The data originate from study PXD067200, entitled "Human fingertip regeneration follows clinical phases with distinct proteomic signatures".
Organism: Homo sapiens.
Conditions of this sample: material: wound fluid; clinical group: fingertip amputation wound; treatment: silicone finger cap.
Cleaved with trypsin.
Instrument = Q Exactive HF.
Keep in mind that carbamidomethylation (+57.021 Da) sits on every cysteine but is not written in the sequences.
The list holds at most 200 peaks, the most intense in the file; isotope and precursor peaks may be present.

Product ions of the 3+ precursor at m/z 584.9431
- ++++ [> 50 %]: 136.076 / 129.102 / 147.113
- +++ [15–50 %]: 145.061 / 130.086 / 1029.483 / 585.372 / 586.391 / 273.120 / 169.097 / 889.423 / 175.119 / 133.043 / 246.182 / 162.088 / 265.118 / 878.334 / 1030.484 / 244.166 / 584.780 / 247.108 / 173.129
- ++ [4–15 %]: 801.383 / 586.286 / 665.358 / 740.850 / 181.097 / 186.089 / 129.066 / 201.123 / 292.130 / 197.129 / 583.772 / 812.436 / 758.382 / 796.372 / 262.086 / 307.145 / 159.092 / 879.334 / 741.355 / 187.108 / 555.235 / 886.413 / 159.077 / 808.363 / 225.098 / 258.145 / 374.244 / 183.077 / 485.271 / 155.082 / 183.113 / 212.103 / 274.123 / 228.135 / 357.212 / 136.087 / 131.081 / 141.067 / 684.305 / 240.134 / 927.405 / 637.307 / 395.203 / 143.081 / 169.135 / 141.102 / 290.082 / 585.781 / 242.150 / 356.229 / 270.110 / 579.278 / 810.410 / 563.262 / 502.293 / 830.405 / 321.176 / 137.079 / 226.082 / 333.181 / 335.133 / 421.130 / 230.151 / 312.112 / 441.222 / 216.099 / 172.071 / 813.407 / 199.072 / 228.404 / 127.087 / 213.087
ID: SGQLNSHGCFYQQVK
Assignment confidence: 0.99
Lower-ranked matches: none found
Calculated monoisotopic mass: 1751.8050 Da | Mass error: +1.4 ppm | Share of listed intensity explained: 44% | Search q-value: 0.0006 | Organism: Homo sapiens | Neutral mass: 1751.807 Da | Termini: one end was not made by the enzyme | Order taken from the database: S1-G2, N5-H7, G8-C9
Ions assigned:
| m/z | ion |
|---|---|
| 129.102 | y1-H2O+ |
| 130.086 | y1-NH3+ |
| 133.043 | C(cam) immonium |
| 136.076 | Y immonium |
| 137.079 | Y immonium 13C |
| 145.061 | b2+ |
| 147.113 | y1+ |
| 246.182 | y2+ |
| 273.120 | b3+ |
| 274.123 | b3+ 13C |
| 333.181 | y5++ |
| 356.229 | y3-H2O+ |
| 357.212 | y3-NH3+ |
| 374.244 | y3+ |
| 485.271 | y4-NH3+ |
| 502.293 | y4+ |
| 579.278 | prec-NH3+++ |
| 665.358 | y5+ |
| 684.305 | y11++ |
| 740.850 | y12++ |
| 741.355 | y12++ 13C |
| 796.372 | y13-NH3++ |
| 812.436 | y6+ |
| 1029.483 | y8+ |
| 1030.484 | y8+ 13C |